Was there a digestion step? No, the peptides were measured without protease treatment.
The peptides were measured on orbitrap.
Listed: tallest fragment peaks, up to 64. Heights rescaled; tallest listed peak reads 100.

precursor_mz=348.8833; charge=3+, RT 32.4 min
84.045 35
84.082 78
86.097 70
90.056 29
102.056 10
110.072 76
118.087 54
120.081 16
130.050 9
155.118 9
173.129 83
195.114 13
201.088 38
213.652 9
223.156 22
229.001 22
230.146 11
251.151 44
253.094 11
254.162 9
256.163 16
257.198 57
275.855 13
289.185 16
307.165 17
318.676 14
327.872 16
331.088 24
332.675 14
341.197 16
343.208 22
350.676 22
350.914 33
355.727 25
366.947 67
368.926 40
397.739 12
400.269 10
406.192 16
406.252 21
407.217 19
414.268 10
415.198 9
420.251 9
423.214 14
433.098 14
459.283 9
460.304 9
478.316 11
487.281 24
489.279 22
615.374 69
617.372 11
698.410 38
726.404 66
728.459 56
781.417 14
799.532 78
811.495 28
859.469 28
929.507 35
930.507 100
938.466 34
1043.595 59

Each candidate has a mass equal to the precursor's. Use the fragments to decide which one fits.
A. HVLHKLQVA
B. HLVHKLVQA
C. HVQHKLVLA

Choice B (HLVHKLVQA).

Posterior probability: 99%
Interpreted peaks: y_1 90.056, b_2 251.151, b_4 487.281, b_5 615.374, b_6 728.459, b_7++ 414.268, y_2-NH3 201.088, b_6-H2O++ 355.727, a_2 223.156, a_4 459.283, p-NH3+++ 343.208, int. LVHK 478.316, immonium Q-NH3 84.045, immonium K-NH3 84.082, immonium L/I 86.097, immonium H 110.072